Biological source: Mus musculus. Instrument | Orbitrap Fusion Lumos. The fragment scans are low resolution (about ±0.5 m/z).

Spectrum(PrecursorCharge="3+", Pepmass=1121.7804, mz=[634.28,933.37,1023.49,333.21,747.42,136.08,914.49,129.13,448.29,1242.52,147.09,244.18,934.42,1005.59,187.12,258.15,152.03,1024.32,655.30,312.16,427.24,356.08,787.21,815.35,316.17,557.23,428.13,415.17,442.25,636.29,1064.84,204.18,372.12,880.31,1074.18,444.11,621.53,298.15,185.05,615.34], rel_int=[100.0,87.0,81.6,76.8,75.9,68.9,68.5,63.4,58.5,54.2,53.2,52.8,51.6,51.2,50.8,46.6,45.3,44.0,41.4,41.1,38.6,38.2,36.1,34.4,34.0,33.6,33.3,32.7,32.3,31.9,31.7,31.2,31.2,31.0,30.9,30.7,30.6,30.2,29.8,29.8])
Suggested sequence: not identified
Precursor neutral mass: 3362.319 Da